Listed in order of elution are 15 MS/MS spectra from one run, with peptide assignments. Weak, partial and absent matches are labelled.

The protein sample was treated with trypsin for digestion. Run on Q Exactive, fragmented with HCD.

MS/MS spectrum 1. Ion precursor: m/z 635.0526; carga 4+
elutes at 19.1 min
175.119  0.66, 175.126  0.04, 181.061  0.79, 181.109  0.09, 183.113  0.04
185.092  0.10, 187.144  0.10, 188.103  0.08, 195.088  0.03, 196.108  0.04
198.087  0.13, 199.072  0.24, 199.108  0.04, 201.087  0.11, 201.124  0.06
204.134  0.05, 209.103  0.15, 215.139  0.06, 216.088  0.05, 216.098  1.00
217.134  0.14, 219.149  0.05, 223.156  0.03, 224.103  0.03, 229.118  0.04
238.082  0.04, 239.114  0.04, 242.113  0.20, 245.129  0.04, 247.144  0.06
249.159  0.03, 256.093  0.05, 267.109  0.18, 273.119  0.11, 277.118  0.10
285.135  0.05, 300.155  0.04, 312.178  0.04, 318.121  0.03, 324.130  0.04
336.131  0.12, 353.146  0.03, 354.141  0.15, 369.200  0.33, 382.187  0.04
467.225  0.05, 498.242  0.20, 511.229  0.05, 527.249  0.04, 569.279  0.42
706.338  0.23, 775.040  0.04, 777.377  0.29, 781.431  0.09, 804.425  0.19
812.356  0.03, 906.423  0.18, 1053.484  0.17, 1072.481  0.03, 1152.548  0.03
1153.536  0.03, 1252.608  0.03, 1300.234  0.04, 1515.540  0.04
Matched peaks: 175.12 [y1 +R]; 312.18 [y2 +H]; 369.20 [y3 +G]; 498.24 [y4 +E]; 569.28 [y5 +A]; 706.34 [y6 +H]; 777.38 [y7 +A]; 906.42 [y8 +E]; 1053.48 [y9 +F]; 527.25 [y9 2+]; 1152.55 [y10 +V]; 216.10 [b2 +SQ]; 273.12 [b3 +G]; 198.09 [b2-H2O]; 199.07 [b2-NH3]; 256.09 [b3-NH3]; 188.10 [a2]; 181.11 [int(AH-CO)]; 195.09 [int(GH)]; 199.11 [int(TP)]; 201.09 [int(AE)]; 201.12 [int(EV-CO)]; 209.10 [int(AH)]; 217.13 [int(PF-CO)]; 219.15 [int(VF-CO)]; 229.12 [int(EV)]; 239.11 [int(HE-CO)]; 245.13 [int(PF)]; 247.14 [int(VF)]; 267.11 [int(HE)]; 277.12 [int(FE)]; 285.14 [int(FH)]; 300.16 [int(TTP)]; 324.13 [int(EGH)]; 382.19 [int(PFH)]; 511.23 [int(PFHE)]
Top hit: SQGTTPFHETAEVVFEAHAEGHR
Est. probability: 99%
Modified residues: none
Calculated monoisotopic mass: 2536.1731 Da
Precursor mass error: +3.2 ppm
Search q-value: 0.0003

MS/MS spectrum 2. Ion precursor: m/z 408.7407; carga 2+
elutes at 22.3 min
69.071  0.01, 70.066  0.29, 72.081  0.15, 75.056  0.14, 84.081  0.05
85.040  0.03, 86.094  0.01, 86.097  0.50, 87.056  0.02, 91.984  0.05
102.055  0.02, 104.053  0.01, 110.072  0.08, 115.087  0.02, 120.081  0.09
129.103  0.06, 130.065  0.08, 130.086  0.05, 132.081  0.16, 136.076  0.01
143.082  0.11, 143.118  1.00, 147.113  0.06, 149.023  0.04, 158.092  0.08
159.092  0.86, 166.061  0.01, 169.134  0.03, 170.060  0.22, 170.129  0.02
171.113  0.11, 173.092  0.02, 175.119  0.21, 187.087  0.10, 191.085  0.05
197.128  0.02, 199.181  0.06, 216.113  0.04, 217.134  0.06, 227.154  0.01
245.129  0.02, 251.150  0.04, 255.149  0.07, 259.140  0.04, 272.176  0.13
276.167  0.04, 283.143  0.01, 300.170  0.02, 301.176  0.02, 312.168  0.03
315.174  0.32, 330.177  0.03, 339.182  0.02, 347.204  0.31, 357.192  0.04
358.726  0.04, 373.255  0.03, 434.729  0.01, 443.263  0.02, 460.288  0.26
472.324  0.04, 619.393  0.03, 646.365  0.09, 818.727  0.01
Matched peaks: 175.12 [y1 +R]; 276.17 [y2 +T]; 347.20 [y3 +A]; 460.29 [y4 +L]; 646.37 [y5 +W]; 171.11 [b2 +GI]; 357.19 [b3 +W]; 158.09 [y1-NH3]; 259.14 [y2-NH3]; 330.18 [y3-NH3]; 443.26 [y4-NH3]; 315.17 [y5-NH3 2+]; 339.18 [b3-H2O]; 143.12 [a2]; 173.09 [int(AT)]; 272.18 [int(IW-CO)]; 300.17 [int(IW)]; 86.10 [Imm-L/I]; 159.09 [Imm-W]
Top hit: GIWLATR
Est. probability: 99%
Modified residues: none
Calculated monoisotopic mass: 815.4654 Da
Precursor mass error: +1.8 ppm
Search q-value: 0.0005

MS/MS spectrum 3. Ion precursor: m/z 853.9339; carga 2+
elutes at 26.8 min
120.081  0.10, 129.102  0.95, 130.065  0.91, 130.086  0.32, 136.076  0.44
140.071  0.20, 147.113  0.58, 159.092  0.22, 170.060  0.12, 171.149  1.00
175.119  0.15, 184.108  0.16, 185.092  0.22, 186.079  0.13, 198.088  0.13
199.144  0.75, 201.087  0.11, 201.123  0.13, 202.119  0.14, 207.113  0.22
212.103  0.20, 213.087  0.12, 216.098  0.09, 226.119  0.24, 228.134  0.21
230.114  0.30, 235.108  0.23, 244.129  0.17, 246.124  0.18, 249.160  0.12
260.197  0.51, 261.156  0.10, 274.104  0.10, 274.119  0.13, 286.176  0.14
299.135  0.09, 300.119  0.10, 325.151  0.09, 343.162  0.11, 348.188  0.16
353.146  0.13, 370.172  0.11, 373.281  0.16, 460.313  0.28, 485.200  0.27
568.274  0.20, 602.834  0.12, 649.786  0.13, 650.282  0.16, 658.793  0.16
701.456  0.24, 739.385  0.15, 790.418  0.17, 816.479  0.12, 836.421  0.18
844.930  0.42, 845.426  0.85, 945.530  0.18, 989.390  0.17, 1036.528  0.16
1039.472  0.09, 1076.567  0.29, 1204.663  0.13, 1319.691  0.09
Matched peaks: 147.11 [y1 +K]; 260.20 [y2 +L]; 373.28 [y3 +L]; 460.31 [y4 +S]; 701.46 [y6 +LQ]; 816.48 [y7 +D]; 945.53 [y8 +E]; 1076.57 [y9 +M]; 1204.66 [y10 +K]; 602.83 [y10 2+]; 1319.69 [y11 +D]; 739.39 [y13 2+ +SA]; 230.11 [b2 +QT]; 129.10 [y1-H2O]; 130.09 [y1-NH3]; 212.10 [b2-H2O]; 213.09 [b2-NH3]; 299.14 [b3-H2O]; 300.12 [b3-NH3]; 370.17 [b4-H2O]; 485.20 [b5-H2O]; 989.39 [b9-NH3]; 658.79 [b12-H2O 2+]; 202.12 [a2]; 844.93 [parent-H2O 2+]; 845.43 [parent-NH3 2+]; 274.10 [int(SAD)]
Top hit: QTSADKMEDLQSLLK
Est. probability: 99%
Modified residues: none
Calculated monoisotopic mass: 1705.8557 Da
Precursor mass error: -1.4 ppm
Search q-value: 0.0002

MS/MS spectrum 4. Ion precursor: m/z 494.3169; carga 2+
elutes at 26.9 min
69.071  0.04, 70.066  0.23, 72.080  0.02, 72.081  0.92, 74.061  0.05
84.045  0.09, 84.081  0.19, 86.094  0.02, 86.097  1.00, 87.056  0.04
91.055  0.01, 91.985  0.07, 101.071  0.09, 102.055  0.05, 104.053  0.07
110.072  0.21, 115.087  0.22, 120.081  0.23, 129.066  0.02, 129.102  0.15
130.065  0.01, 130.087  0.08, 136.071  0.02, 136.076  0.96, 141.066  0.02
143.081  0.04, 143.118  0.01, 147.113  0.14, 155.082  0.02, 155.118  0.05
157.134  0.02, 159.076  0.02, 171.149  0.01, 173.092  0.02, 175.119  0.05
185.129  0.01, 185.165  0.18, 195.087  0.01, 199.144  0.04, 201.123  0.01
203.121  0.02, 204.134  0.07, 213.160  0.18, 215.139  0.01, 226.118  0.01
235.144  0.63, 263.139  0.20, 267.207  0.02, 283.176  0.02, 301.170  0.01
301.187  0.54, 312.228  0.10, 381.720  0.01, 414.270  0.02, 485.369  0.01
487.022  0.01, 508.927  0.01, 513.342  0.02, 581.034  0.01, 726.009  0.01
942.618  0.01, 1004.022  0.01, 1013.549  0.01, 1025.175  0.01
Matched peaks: 147.11 [y1 +K]; 204.13 [y2 +G]; 301.19 [y3 +P]; 414.27 [y4 +I]; 513.34 [y5 +V]; 263.14 [b2 +YV]; 129.10 [y1-H2O]; 130.09 [y1-NH3]; 283.18 [y3-H2O]; 235.14 [a2]; 155.08 [int(PG)]; 171.15 [int(VV-CO)]; 185.17 [int(VI-CO)]; 199.14 [int(VV)]; 213.16 [int(VI)]; 312.23 [int(VIV)]; 70.07 [Imm-P]; 72.08 [Imm-V]; 84.08 [Imm-K-NH3]; 86.10 [Imm-L/I]; 136.08 [Imm-Y]
Top hit: YVIVVIPGK
Est. probability: 99%
Modified residues: none
Calculated monoisotopic mass: 986.6165 Da
Precursor mass error: +2.8 ppm
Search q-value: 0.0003

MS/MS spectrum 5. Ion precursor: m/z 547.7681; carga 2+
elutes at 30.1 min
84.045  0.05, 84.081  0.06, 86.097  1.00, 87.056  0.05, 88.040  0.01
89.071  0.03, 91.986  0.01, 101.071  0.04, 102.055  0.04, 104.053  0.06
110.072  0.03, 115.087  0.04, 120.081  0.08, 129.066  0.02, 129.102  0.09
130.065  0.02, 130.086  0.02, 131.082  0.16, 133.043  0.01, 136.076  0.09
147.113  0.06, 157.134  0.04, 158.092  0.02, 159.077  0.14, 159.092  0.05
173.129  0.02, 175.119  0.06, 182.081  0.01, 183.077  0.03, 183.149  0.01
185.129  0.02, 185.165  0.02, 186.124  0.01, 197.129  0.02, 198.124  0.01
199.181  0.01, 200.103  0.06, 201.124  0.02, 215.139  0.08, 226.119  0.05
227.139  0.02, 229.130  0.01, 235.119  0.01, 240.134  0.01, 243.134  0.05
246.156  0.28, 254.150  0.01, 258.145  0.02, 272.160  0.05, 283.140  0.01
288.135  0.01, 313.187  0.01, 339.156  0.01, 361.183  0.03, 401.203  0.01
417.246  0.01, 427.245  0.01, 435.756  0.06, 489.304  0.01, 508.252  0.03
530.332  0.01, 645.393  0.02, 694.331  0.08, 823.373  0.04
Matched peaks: 175.12 [y1 +R]; 246.16 [y2 +A]; 361.18 [y3 +D]; 508.25 [y4 +F]; 694.33 [y5 +W]; 823.37 [y6 +E]; 159.08 [b2 +SA]; 272.16 [b3 +I]; 401.20 [b4 +E]; 158.09 [y1-NH3]; 229.13 [y2-NH3]; 339.16 [y5-NH3 2+]; 254.15 [b3-H2O]; 131.08 [a2]; 157.13 [int(AI-CO)]; 185.13 [int(AI)]; 215.14 [int(IE-CO)]; 243.13 [int(IE)]; 84.05 [Imm-E-H2O]; 86.10 [Imm-L/I]; 88.04 [Imm-D]; 102.06 [Imm-E]; 120.08 [Imm-F]; 159.09 [Imm-W]
Top hit: SAIEWFDAR
Est. probability: 99%
Modified residues: none
Calculated monoisotopic mass: 1093.5193 Da
Precursor mass error: +2.2 ppm
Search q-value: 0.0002

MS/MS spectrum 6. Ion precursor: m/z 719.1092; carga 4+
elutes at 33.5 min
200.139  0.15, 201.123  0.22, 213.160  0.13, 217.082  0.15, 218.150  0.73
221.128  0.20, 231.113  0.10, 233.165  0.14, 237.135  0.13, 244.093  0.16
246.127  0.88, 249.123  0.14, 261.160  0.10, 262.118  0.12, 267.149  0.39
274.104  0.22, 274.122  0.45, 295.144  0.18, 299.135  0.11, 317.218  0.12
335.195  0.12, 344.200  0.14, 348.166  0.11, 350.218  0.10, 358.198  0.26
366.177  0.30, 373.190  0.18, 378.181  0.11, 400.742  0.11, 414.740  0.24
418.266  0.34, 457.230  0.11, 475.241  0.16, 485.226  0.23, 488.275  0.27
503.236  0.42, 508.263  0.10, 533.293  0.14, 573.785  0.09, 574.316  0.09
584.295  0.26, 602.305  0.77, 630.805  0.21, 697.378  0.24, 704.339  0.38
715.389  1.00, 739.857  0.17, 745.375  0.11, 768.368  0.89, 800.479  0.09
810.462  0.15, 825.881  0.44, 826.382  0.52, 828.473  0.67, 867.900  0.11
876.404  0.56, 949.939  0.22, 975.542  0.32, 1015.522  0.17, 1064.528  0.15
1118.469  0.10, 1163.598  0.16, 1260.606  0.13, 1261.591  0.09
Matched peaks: 218.15 [y2 +AK]; 317.22 [y3 +V]; 418.27 [y4 +T]; 533.29 [y5 +D]; 267.15 [y5 2+]; 745.38 [y7 +PD]; 373.19 [y7 2+]; 1015.52 [y10 +GGR]; 508.26 [y10 2+]; 573.79 [y11 2+ +M]; 1260.61 [y12 +N]; 630.81 [y12 2+]; 704.34 [y13 2+ +F]; 739.86 [y14 2+ +A]; 768.37 [y15 2+ +G]; 825.88 [y16 2+ +D]; 876.40 [y17 2+ +T]; 949.94 [y18 2+ +F]; 366.18 [b3 +EVH]; 503.24 [b4 +H]; 602.31 [b5 +V]; 715.39 [b6 +L]; 358.20 [b6 2+]; 828.47 [b7 +I]; 414.74 [b7 2+]; 975.54 [b8 +F]; 488.28 [b8 2+]; 200.14 [y2-H2O]; 867.90 [y17-NH3 2+]; 348.17 [b3-H2O]; 485.23 [b4-H2O]; 584.30 [b5-H2O]; 697.38 [b6-H2O]; 810.46 [b7-H2O]; 201.12 [a2]; 475.24 [a4]; 800.48 [a7]; 213.16 [int(VL)]; 217.08 [int(TD)]; 221.13 [int(FT-CO)]; 231.11 [int(FT-H2O)]; 233.17 [int(IF-CO)]; 237.14 [int(VH)]; 244.09 [int(DGA)]; 249.12 [int(FT)]; 261.16 [int(IF)]; 262.12 [int(FN)]; 274.10 [int(TDG)]; 295.14 [int(FF)]; 350.22 [int(HVL)]; 826.38 [y16 2+ M+1]
Top hit: EVHHVLIFFTDGAFNMGGRPDDTVAK
Est. probability: 99%
Modified residues: none
Calculated monoisotopic mass: 2872.3966 Da
Precursor mass error: +3.8 ppm
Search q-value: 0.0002

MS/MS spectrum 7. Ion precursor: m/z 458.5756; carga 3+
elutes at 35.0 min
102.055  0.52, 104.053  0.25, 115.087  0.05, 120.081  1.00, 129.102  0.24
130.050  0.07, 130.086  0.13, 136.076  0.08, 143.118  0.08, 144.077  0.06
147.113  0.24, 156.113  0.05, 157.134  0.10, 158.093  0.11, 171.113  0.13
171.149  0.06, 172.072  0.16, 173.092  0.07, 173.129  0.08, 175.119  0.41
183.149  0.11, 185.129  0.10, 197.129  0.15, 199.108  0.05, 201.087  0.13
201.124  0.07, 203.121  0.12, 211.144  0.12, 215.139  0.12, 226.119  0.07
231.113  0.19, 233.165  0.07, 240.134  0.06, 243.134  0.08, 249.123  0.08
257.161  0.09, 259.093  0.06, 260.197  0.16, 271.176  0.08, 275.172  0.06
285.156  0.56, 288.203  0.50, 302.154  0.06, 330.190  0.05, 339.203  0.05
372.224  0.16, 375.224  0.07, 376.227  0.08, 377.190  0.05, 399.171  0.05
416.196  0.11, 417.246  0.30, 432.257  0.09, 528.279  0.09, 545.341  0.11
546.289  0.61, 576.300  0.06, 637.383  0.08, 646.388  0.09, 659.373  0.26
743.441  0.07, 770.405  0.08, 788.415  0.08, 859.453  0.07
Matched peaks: 175.12 [y1 +R]; 288.20 [y2 +L]; 417.25 [y3 +E]; 546.29 [y4 +E]; 659.37 [y5 +I]; 330.19 [y5 2+]; 788.42 [y6 +E]; 859.45 [y7 +A]; 172.07 [b2 +NG]; 285.16 [b3 +L]; 416.20 [b4 +M]; 158.09 [y1-NH3]; 271.18 [y2-NH3]; 528.28 [y4-H2O]; 770.41 [y6-H2O]; 399.17 [b4-NH3]; 144.08 [a2]; 257.16 [a3]; 143.12 [int(GL-CO)]; 171.11 [int(GL)]; 173.09 [int(AE-CO)]; 201.09 [int(AE)]; 215.14 [int(EI-CO)]; 243.13 [int(EI)]; 259.09 [int(EE)]; 302.15 [int(GLM)]; 102.06 [Imm-E]; 104.05 [Imm-M]
Top hit: NGLMVAEIEELR
Est. probability: 99%
Modified residues: none
Calculated monoisotopic mass: 1372.7021 Da
Precursor mass error: +2.1 ppm
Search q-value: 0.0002

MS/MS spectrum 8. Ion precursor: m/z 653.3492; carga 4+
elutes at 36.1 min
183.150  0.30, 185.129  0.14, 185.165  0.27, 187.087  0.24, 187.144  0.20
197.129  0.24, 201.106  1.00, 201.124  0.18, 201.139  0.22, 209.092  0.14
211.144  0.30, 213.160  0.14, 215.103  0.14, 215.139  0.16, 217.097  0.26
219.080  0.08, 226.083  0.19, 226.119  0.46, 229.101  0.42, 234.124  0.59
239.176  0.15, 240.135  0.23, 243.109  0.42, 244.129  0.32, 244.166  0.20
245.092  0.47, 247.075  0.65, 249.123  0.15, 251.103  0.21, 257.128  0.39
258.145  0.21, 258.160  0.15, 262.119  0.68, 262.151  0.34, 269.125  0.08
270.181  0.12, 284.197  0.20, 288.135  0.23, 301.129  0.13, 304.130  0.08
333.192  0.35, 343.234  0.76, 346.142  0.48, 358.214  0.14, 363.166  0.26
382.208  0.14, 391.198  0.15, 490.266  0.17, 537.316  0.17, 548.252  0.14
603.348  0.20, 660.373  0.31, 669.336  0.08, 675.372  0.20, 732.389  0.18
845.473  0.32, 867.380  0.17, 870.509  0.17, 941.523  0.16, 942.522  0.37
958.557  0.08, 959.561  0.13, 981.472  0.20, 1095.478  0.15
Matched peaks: 343.23 [y3 +PVK]; 537.32 [y5 +GH]; 981.47 [y8 +C[+57.0215]FH]; 270.18 [b3 +GLV]; 660.37 [b6 +DKF]; 870.51 [b8 +PL]
Top hit: GLVDKFPLFSAVNQIC[+57.0215]FHGHPVK
Est. probability: 90%
Modified residues: carbamidomethylation on C16
Calculated monoisotopic mass: 2609.3577 Da
Precursor mass error: +3.8 ppm
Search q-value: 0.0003

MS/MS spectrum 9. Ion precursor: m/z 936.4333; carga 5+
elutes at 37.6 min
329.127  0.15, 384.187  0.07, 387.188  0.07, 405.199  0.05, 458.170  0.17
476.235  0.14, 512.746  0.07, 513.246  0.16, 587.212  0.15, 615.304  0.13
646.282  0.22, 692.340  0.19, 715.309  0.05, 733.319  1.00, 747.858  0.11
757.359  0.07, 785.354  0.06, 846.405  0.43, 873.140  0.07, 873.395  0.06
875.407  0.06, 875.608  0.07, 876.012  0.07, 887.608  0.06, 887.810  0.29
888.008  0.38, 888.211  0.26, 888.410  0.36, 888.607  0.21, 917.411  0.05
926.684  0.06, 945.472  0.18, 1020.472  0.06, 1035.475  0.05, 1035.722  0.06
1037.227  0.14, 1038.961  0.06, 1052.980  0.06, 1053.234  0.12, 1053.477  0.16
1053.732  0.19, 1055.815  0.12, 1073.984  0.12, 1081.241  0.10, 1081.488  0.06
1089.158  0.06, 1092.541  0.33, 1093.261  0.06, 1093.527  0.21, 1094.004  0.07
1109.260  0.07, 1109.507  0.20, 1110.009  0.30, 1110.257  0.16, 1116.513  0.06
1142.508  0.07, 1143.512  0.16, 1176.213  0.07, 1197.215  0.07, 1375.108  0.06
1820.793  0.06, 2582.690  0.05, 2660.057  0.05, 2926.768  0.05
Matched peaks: 405.20 [y3 +EEK]; 476.24 [y4 +A]; 733.32 [y6 +PC[+57.0215]]; 846.41 [y7 +L]; 945.47 [y8 +V]; 1092.54 [y9 +F]; 615.30 [y10 2+ +H]; 692.34 [y12 2+ +PG]; 1142.51 [y19 2+]; 887.61 [y38 5+]; 387.19 [y3-H2O]; 715.31 [y6-H2O]; 747.86 [y13-H2O 2+]; 329.13 [int(PC[+57.0215]A)]; 384.19 [int(PQAS)]; 458.17 [int(PC[+57.0215]AE)]; 587.21 [int(PC[+57.0215]AEE)]; 646.28 [int(PQASFD)]; 887.81 [y38 5+ M+1]; 888.01 [y38 5+ M+2]; 888.21 [y38 5+ M+3]
Top hit: IMPQASFDQLHM[+15.9949]VSETVHDVLHAC[+57.0215]C[+57.0215]KDEPGHFVLPC[+57.0215]AEEK
Est. probability: 75%
Next best: IM[+15.9949]PQASFDQLHMVSETVHDVLHAC[+57.0215]C[+57.0215]KDEPGHFVLPC[+57.0215]AEEK (confidence 15%)

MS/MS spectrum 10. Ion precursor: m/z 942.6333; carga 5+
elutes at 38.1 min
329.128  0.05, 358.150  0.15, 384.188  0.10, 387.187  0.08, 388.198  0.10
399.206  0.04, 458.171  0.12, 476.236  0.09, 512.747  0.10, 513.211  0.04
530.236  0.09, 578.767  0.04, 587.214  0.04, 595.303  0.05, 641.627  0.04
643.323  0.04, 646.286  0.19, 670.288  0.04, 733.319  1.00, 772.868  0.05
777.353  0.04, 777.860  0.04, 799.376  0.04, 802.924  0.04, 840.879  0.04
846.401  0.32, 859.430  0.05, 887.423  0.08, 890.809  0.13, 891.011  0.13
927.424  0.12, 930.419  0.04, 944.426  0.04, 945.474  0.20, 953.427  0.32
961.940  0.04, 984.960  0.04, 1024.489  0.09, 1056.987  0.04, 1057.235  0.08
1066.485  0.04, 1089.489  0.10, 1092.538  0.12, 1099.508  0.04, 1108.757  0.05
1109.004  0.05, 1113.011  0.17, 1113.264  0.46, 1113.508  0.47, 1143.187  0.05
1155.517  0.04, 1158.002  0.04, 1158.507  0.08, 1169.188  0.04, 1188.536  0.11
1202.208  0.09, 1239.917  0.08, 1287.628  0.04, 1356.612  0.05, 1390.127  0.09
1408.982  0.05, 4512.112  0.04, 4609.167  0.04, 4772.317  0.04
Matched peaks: 476.24 [y4]; 733.32 [y6 +PC[+57.0215]]; 846.40 [y7 +L]; 945.47 [y8 +V]; 1092.54 [y9 +F]; 1089.49 [y18 2+]; 1158.00 [y19 2+ +H]; 1390.13 [y23 2+]; 387.19 [y3-H2O]; 329.13 [int(PC[+57.0215]A)]; 384.19 [int(PQAS)]; 458.17 [int(PC[+57.0215]AE)]; 587.21 [int(PC[+57.0215]AEE)]; 646.29 [int(PQASFD)]; 1158.51 [y19 2+ M+1]
Top hit: IMPQASFDQLHM[+15.9949]VSETVHDVLHAC[+57.0215]C[+57.0215]KDEQGHFVLPC[+57.0215]AEEK
Est. probability: 40%
Next best: IM[+15.9949]PQASFDQLHMVSETVHDVLHAC[+57.0215]C[+57.0215]KDEQGHFVLPC[+57.0215]AEEK (confidence 20%)

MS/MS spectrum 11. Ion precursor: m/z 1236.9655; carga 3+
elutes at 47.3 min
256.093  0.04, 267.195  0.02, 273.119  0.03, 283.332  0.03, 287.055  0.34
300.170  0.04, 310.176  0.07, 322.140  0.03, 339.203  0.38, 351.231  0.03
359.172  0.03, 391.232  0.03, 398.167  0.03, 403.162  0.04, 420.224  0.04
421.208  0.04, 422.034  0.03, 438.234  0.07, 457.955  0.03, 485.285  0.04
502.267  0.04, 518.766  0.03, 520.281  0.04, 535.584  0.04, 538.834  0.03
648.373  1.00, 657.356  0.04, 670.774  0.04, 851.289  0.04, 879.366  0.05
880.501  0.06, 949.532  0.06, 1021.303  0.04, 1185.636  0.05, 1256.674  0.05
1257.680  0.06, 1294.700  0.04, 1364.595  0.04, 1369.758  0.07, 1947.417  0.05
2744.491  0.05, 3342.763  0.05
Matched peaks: 310.18 [y2 +YK]; 438.23 [y3 +Q]; 648.37 [y5 +PL]; 949.53 [y8 +TSI]; 1294.70 [y11 +PFT]; 485.29 [b5]; 880.50 [b9]; 1185.64 [b12 +FSA]; 1256.67 [b13 +A]; 1369.76 [b14 +L]; 420.22 [y3-H2O]; 421.21 [y3-NH3]; 273.12 [int(GNT)]; 300.17 [int(LW)]; 339.20 [int(PLQ)]; 403.16 [int(WDT)]; 502.27 [int(PLQY)]; 1257.68 [b13 M+1]
Top hit: LTGGRPQVAFSAALWDTGDAAGNTGPFTTSIPLQYK
Est. probability: 90%
Modified residues: none
Calculated monoisotopic mass: 3707.8584 Da
Precursor mass error: +4.4 ppm
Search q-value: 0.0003

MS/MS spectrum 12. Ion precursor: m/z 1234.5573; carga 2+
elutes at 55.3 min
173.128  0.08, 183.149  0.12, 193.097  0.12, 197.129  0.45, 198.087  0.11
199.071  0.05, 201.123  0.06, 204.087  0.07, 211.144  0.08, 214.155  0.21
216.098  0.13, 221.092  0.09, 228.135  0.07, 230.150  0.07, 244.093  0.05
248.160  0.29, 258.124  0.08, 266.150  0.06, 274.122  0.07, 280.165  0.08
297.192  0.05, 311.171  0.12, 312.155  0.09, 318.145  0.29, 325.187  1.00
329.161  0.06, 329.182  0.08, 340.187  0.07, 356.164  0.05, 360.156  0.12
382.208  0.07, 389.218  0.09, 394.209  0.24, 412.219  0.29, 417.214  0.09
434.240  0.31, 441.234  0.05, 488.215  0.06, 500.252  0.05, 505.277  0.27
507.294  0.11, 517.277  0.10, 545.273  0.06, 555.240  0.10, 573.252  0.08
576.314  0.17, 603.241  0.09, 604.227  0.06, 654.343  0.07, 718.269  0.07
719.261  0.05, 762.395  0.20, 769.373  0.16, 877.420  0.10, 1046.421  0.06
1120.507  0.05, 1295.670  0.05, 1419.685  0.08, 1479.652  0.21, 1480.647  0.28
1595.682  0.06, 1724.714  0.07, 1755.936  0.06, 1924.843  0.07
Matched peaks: 248.16 [y2 +TK]; 434.24 [y3 +W]; 505.28 [y4 +A]; 576.31 [y5 +A]; 762.40 [y6 +W]; 877.42 [y7 +D]; 1120.51 [y9 +QD]; 1479.65 [y12 +PFD]; 221.09 [b2 +GY]; 318.15 [b3 +P]; 417.21 [b4 +V]; 545.27 [b5 +Q]; 230.15 [y2-H2O]; 193.10 [a2]; 389.22 [a4]; 517.28 [a5]; 311.17 [int(QSI-H2O)]; 325.19 [int(PVQ)]; 329.16 [int(WAA)]; 329.18 [int(QSI)]; 360.16 [int(DPF)]; 412.22 [int(PVQS)]; 488.22 [int(PFDQ)]; 603.24 [int(PFDQD)]; 654.34 [int(PVQSIE)]; 718.27 [int(PFDQDD)]; 1480.65 [y12 M+1]
Top hit: GYPVQSIEDPFDQDDWAAWTK
Est. probability: 99%
Modified residues: none
Calculated monoisotopic mass: 2467.0968 Da
Precursor mass error: +1.3 ppm
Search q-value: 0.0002

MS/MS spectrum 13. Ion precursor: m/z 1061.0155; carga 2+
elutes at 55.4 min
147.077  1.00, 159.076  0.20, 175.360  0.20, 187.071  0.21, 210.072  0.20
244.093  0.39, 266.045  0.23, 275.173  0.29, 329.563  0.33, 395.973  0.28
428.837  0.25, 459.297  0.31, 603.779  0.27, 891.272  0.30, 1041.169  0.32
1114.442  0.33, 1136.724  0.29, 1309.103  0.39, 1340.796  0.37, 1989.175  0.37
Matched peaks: 147.08 [y1 +Q]; 275.17 [y2 +K]; 244.09 [b3 +AGD]
Top hit: AGDADGDGMIGIDEFAVLVKQ
Est. probability: 60%

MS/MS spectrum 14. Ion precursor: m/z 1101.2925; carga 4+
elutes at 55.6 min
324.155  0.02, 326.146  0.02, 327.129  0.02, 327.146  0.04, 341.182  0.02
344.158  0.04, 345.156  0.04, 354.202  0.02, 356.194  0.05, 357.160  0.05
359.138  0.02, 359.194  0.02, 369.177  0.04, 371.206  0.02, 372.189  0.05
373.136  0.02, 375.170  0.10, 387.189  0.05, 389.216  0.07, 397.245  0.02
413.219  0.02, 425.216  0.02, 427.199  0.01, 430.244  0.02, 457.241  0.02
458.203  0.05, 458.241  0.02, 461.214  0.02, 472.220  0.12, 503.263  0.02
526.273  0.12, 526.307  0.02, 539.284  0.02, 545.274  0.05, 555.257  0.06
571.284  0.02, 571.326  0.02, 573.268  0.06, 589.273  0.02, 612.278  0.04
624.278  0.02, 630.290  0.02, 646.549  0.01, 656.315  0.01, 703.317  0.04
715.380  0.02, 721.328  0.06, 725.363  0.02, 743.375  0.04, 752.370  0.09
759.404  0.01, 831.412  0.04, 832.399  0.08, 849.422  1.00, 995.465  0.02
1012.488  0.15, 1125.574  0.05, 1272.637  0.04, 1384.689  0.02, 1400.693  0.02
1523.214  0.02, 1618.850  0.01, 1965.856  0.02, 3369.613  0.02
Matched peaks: 389.22 [y3 +QNK]; 526.27 [y4 +H]; 752.37 [y6 +PE]; 849.42 [y7 +P]; 425.22 [y7 2+]; 1012.49 [y8 +Y]; 1125.57 [y9 +L]; 1272.64 [y10 +F]; 1400.69 [y11 +Q]; 472.22 [b4]; 573.27 [b5 +T]; 630.29 [b6 +G]; 743.38 [b7 +L]; 371.21 [y3-H2O]; 372.19 [y3-NH3]; 831.41 [y7-H2O]; 832.40 [y7-NH3]; 995.47 [y8-NH3]; 555.26 [b5-H2O]; 612.28 [b6-H2O]; 725.36 [b7-H2O]; 545.27 [a5]; 715.38 [a7]; 324.16 [int(PPE)]; 326.15 [int(NTQ-H2O)]; 327.15 [int(WTG-H2O)]; 344.16 [int(NTQ)]; 345.16 [int(WTG)]; 356.19 [int(QNI)]; 357.16 [int(ITC[+57.0215]-H2O)]; 359.14 [int(PC[+57.0215]T)]; 373.14 [int(DEQ)]; 375.17 [int(ITC[+57.0215])]; 457.24 [int(TQNI)]; 458.20 [int(NTQN)]; 458.24 [int(GIWT)]; 461.21 [int(PPEH)]; 503.26 [int(TC[+57.0215]LK)]; 589.27 [int(PPEHQ)]; 703.32 [int(PPEHQN)]
Top hit: DGIWTGLITC[+57.0215]LKPC[+57.0215]TVDEQLMNTQNIQFLYPPEHQNK
Est. probability: 90%
Modified residues: carbamidomethylation on C10 and carbamidomethylation on C14
Calculated monoisotopic mass: 4401.1232 Da
Precursor mass error: +4.0 ppm
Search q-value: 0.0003

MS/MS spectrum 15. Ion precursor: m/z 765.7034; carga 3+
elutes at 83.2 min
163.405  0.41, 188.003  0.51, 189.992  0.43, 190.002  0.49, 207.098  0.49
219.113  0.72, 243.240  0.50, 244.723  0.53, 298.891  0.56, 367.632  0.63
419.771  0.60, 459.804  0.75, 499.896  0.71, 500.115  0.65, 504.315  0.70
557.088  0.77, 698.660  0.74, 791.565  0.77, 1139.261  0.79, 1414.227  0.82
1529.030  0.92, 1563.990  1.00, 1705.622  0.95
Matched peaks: 207.10 [y2 +ST]; 219.11 [b2 +FA]
Top hit: FAVSTFVSVLTEMASSC[+57.0215]TGLST
Est. probability: 60%